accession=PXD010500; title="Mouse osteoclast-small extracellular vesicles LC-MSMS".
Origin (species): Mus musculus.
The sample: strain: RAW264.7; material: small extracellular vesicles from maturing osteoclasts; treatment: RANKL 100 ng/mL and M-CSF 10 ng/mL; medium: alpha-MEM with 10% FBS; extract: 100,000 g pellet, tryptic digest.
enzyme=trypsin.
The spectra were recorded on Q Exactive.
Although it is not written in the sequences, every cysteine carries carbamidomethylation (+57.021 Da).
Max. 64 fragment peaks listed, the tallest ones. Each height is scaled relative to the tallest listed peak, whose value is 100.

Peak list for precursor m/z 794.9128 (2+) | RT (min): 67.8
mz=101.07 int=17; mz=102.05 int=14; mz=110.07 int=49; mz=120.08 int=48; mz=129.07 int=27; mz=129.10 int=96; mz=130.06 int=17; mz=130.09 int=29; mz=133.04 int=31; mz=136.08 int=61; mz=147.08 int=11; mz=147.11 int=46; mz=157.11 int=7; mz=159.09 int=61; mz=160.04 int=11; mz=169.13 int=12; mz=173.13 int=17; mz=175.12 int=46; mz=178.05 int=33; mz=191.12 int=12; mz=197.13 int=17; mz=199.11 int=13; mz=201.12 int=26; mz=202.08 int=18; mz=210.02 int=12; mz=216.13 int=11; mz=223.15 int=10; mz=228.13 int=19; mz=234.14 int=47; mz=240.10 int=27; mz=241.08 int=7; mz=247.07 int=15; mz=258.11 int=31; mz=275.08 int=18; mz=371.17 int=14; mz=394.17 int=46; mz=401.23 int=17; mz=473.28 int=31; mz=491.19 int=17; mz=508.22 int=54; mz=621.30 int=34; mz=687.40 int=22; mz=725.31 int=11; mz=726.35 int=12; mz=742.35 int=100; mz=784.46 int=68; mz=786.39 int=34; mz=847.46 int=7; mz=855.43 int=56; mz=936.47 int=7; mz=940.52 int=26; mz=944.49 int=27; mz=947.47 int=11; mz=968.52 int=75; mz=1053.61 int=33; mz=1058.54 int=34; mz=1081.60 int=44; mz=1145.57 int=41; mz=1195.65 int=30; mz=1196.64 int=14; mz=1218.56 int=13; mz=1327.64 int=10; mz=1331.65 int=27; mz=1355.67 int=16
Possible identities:
1. RIMPEDIIINCSK (0.99)
Modified residues: only the fixed ones | Matched intensity: 47% | Bond coverage: 8 of 12 | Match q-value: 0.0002 | Taxon: Mus musculus | Observed mass: 1587.811 Da
Labelled peaks:
mz=101.07 int=17 unassigned; mz=102.05 int=14 immonium E; mz=110.07 int=49 unassigned; mz=120.08 int=48 unassigned; mz=129.07 int=27 unassigned; mz=129.10 int=96 y1-H2O; mz=130.06 int=17 unassigned; mz=130.09 int=29 y1-NH3; mz=133.04 int=31 immonium C(cam); mz=136.08 int=61 unassigned; mz=147.08 int=11 unassigned; mz=147.11 int=46 y1; mz=157.11 int=7 unassigned; mz=159.09 int=61 unassigned; mz=160.04 int=11 unassigned; mz=169.13 int=12 unassigned; mz=173.13 int=17 unassigned; mz=175.12 int=46 unassigned; mz=178.05 int=33 unassigned; mz=191.12 int=12 unassigned; mz=197.13 int=17 unassigned; mz=199.11 int=13 unassigned; mz=201.12 int=26 unassigned; mz=202.08 int=18 unassigned; mz=210.02 int=12 unassigned; mz=216.13 int=11 y2-H2O; mz=223.15 int=10 unassigned; mz=228.13 int=19 unassigned; mz=234.14 int=47 y2; mz=240.10 int=27 unassigned; mz=241.08 int=7 unassigned; mz=247.07 int=15 unassigned; mz=258.11 int=31 unassigned; mz=275.08 int=18 unassigned; mz=371.17 int=14 unassigned; mz=394.17 int=46 y3; mz=401.23 int=17 b3; mz=473.28 int=31 unassigned; mz=491.19 int=17 y4-NH3; mz=508.22 int=54 y4; mz=621.30 int=34 y5; mz=687.40 int=22 unassigned; mz=725.31 int=11 unassigned; mz=726.35 int=12 unassigned; mz=742.35 int=100 b6; mz=784.46 int=68 unassigned; mz=786.39 int=34 precursor-NH3++; mz=847.46 int=7 y7; mz=855.43 int=56 b7; mz=936.47 int=7 unassigned; mz=940.52 int=26 a8; mz=944.49 int=27 unassigned; mz=947.47 int=11 unassigned; mz=968.52 int=75 b8; mz=1053.61 int=33 a9; mz=1058.54 int=34 unassigned; mz=1081.60 int=44 b9; mz=1145.57 int=41 unassigned; mz=1195.65 int=30 b10; mz=1196.64 int=14 unassigned; mz=1218.56 int=13 unassigned; mz=1327.64 int=10 unassigned; mz=1331.65 int=27 unassigned; mz=1355.67 int=16 b11
Looks chimeric with: EQWSNCPTIGQIR, 2+, precursor 794.88. Ions: 175.12 (y1) | 258.11 (b2) | 473.28 (y4) | 784.46 (y7) | 944.49 (y8) | 1058.54 (y9) | 1145.57 (y10) | 1331.65 (y11)